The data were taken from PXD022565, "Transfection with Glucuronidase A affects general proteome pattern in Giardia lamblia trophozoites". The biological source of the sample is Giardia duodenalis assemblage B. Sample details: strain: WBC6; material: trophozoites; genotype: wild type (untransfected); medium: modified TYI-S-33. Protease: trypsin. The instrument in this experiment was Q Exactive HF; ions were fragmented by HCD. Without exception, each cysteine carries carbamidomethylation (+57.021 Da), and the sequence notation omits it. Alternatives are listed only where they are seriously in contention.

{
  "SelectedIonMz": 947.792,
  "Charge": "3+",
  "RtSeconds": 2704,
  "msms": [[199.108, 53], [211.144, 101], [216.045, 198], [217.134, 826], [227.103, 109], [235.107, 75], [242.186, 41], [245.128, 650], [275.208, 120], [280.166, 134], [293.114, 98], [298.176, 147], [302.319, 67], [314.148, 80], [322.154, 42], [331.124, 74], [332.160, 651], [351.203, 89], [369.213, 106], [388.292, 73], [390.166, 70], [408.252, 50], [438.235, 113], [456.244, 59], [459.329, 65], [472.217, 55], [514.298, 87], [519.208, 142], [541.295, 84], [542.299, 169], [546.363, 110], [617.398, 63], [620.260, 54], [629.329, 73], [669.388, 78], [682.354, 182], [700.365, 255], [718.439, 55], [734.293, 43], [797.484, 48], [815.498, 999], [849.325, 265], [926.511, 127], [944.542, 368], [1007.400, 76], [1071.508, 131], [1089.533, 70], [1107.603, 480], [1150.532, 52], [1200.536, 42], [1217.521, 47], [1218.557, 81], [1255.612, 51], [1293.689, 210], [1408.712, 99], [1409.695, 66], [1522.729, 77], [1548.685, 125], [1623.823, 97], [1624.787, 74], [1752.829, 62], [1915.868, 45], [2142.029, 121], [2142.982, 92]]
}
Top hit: PFSPISAPEYETNDWYEPTASALKK [secure]
Mods: none
Matched intensity: 82%
Bond coverage: 19 of 24
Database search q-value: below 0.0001
Precursor neutral mass: 2840.354 Da
Order not fixed by the main ion series: P1-F2, P4-I5, P8-Y10
Peak annotations: y8 (815.498) | a2 (217.134) | b3 (332.160) | b2 (245.128) | y10 (1107.603) | y9 (944.542) | b7 (700.365) | y11 (1293.689) | b7-H2O (682.354) | b5 (542.299) | int. SPI (298.176) | int. PEYE (519.208) | int. SPI-H2O (280.166) | y18(2+) (1071.508) | b14 (1548.685) | y18 (2142.029) | y2 (275.208) | y5 (546.363) | int. PE (227.103) | int. PISA (369.213) | int. PI (211.144) | y12 (1408.712) | int. EY (293.114) | y14 (1623.823) | int. PTASAL (541.295) | b11 (1218.557) | b3-H2O (314.148) | y13 (1522.729) | int. FS (235.107) | int. TND (331.124) | y3 (388.292) | b6 (629.329) | int. PEY (390.166) | b10 (1089.533) | y4 (459.329) | y6 (617.398) | y15 (1752.829) | y7 (718.439) | int. PEYET (620.260) | int. PT (199.108) | y20(2+) (1150.532) | y22(2+) (1255.612) | y8(2+) (408.252) | y8-H2O (797.484) | int. LK (242.186)